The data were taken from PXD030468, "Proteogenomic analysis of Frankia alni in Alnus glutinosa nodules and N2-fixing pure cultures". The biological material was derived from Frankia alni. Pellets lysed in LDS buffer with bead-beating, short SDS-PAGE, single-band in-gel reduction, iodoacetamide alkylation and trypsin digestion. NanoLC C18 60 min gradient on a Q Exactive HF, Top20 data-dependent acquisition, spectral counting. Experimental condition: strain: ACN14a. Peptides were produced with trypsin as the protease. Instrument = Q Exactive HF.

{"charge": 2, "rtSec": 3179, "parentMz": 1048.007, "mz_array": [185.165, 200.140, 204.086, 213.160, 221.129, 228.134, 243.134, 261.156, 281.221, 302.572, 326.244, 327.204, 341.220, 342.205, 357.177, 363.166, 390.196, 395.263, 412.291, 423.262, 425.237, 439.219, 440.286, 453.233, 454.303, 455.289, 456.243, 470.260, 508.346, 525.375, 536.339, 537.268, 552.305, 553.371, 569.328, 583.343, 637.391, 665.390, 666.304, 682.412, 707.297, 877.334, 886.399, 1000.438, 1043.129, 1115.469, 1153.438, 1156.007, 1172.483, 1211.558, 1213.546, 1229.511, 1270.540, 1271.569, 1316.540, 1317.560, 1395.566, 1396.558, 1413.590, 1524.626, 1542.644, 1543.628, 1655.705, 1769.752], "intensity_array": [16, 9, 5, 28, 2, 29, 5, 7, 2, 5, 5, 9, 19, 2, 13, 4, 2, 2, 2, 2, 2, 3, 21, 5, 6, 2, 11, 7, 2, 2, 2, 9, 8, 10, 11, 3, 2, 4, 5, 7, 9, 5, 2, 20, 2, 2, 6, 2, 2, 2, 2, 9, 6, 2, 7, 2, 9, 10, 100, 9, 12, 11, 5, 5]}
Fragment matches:
- 185.17: a2
- 200.14: internal-IN-CO
- 213.16: b2
- 228.13: internal-IN
- 243.13: internal-LE
- 261.16: y2
- 326.24: b3
- 341.22: internal-IIN
- 357.18: internal-NLE
- 390.20: y3
- 412.29: a4
- 423.26: b4-NH3
- 440.29: b4
- 454.30: internal-IINL
- 470.26: internal-INLE
- 525.38: a5
- 536.34: b5-NH3
- 537.27: y4
- 553.37: b5
- 665.39: b6-NH3
- 666.30: y5
- 682.41: b6
- 707.30: y14^2
- 886.40: y7
- 1000.44: y9
- 1115.47: y10
- 1172.48: y11
- 1229.51: y12
- 1316.54: y13
- 1395.57: y14-H2O
- 1396.56: y14-NH3
- 1413.59: y14
- 1524.63: y15-H2O
- 1542.64: y15
- 1655.71: y16
- 1769.75: y17
Putative peptide: VIINLEPSGGDGGGYEFENK - 0.99
Modifications: none
Molecular formula: C92H139N23O33
Explained intensity: 77%
Organism: Frankia alni
Measured neutral mass: 2093.999 Da
Order not fixed by the main ion series: V1-I2, G14-Y15, N19-K20